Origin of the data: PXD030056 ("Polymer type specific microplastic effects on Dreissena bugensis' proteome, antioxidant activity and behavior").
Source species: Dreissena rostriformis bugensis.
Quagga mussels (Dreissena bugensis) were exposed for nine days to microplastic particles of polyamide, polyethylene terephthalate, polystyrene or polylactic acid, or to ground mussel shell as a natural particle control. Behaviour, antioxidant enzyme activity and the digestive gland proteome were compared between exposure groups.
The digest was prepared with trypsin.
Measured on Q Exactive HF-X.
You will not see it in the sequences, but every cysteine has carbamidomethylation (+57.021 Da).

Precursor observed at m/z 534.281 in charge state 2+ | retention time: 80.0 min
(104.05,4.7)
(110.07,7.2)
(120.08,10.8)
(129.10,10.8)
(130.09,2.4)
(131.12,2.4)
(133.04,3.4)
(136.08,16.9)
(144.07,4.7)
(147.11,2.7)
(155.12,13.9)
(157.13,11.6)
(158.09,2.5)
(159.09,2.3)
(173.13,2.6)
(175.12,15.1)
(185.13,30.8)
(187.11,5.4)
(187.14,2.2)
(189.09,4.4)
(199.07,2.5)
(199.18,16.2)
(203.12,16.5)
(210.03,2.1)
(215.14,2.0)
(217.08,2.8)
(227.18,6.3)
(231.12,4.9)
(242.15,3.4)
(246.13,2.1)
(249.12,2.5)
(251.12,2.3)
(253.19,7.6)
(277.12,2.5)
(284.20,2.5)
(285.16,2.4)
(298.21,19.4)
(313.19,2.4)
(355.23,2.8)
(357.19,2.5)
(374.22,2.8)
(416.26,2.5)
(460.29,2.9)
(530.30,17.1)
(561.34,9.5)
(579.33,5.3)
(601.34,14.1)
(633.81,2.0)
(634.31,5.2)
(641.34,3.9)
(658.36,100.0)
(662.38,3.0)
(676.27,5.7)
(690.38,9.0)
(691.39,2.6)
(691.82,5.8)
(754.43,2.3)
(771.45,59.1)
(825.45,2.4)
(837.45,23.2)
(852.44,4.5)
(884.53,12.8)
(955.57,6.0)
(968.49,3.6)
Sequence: VMFETATLR (0.99)
PTMs: none | Matched intensity: 18% | Bond coverage: 6 of 8 | Protein match: Histidine kinase/HSP90-like ATPase domain-containing protein (DPMN_005153, A0A9D4MS56) | Protein positions: 716-724 | Neutral mass: 1066.547 Da | Order not shown by the fragments: A6-L8
Peak assignments: 175.12 (y1), 460.29 (y4), 561.34 (y5), 690.38 (y6), 837.45 (y7), 968.49 (y8), 231.12 (b2), 158.09 (y1-17), 203.12 (a2), 104.05 (imm(M)), 120.08 (imm(F))